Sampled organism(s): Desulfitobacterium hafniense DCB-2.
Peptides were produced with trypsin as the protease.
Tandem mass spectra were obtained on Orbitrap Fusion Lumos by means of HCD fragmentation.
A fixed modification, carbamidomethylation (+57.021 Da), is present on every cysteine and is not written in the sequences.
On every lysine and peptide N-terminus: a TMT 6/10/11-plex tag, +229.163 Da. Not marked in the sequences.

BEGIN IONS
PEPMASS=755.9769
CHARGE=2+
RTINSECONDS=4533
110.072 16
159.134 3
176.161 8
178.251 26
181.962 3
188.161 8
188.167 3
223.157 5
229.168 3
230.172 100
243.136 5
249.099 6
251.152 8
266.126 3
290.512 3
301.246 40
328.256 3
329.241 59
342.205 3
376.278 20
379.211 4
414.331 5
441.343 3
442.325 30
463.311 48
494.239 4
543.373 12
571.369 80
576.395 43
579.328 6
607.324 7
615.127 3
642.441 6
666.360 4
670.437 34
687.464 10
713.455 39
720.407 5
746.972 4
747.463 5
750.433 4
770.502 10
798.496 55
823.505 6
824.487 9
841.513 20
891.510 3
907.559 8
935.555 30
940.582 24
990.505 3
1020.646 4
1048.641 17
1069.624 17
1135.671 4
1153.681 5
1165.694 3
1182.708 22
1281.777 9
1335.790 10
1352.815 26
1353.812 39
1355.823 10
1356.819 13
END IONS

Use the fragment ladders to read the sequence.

The precursor is at m/z 755.9769, its charge is 2+, and its neutral mass is 1509.939 Da.

y series, C-terminal end first, starting from the mass of water plus a proton (19.018):
y1 376.278: +357.260 = K(+229.16)
y2 463.311: +87.033 = S
y3 576.395: +113.084 = L/I
y4 713.455: +137.060 = H
y5 841.513: +128.058 = Q
y6 940.582: +99.069 = V
y7 1069.624: +129.042 = E
y8 1182.708: +113.084 = L/I
Gap between the last y ion and the whole peptide (MH+): 328.24 = V with the terminal +229.16

b series, reading in from the N-terminus, initial value a proton (1.007):
b1 329.241: +328.234 = V with the terminal +229.16
b2 442.325: +113.084 = L/I
b3 571.369: +129.044 = E
b4 670.437: +99.068 = V
b5 798.496: +128.059 = Q
b6 935.555: +137.059 = H
b7 1048.641: +113.086 = L/I
b8 1135.671: +87.030 = S
Delta mass, final b ion to full peptide (MH+ minus water): 357.26 = K(+229.16)

Answer: the peptide is VIEVQHLSK, with calculated mass 1509.928 Da. Note that the steps do not separate L from I.

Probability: 99%
Matched peaks: H immonium (110.07), int HL-CO (223.16), cleaved tag (230.17), int IE (243.14), int HL (251.15), int QH (266.13), a1 (301.25), b1 (329.24), int IEV (342.21), y1 (376.28), int QHL (379.21), a2 (414.33), b2 (442.33), y2 (463.31), int EVQH (494.24), a3 (543.37), b3 (571.37), y3 (576.40), a4 (642.44), b4 (670.44), y4 (713.46), precursor-H2O++ (746.97), precursor-NH3++ (747.46), a5 (770.50), b5 (798.50), y5-H2O (823.51), y5-NH3 (824.49), y5 (841.51), a6 (907.56), b6 (935.56), y6 (940.58), a7 (1020.65), b7 (1048.64), y7 (1069.62), b8 (1135.67), y8-NH3 (1165.69), y8 (1182.71)